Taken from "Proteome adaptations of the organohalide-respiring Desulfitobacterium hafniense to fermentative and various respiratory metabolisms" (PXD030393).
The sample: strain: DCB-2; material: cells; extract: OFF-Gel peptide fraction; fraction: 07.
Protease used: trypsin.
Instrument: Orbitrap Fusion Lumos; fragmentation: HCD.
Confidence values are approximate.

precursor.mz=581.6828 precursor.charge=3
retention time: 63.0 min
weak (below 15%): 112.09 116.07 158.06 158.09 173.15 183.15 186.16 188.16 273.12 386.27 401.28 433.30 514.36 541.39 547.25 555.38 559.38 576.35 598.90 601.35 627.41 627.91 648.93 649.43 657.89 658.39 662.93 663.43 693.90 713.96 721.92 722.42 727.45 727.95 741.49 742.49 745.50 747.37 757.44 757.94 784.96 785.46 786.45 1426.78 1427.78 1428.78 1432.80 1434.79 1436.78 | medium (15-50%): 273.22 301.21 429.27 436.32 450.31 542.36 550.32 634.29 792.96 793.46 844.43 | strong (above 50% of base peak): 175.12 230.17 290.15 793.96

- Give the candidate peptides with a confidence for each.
  [TMT6plex]-AQIK[TMT6plex]PISGAEDR, secure, 99%

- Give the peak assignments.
  112.09 (immonium R-17), 158.09 (y1-17), 175.12 (y1), 230.17 (whole tag), 273.12 (y2-17), 273.22 (a1), 290.15 (y2), 301.21 (b1), 401.28 (a2), 429.27 (b2), 450.31 (b4(2+)), 514.36 (a3), 542.36 (b3), 547.25 (y5), 555.38 (b6(2+)), 598.90 (b7(2+)), 601.35 (y9(2+)), 627.41 (b8(2+)), 627.91 (b8(2+)+i), 634.29 (y6), 657.89 (y10(2+)), 658.39 (y10(2+)+i), 662.93 (b9(2+)), 663.43 (b9(2+)+i), 721.92 (y11(2+)), 722.42 (y11(2+)+i), 727.45 (b10(2+)), 727.95 (b10(2+)+i), 747.37 (y7), 784.96 (b11(2+)), 785.46 (b11(2+)+i), 844.43 (y8)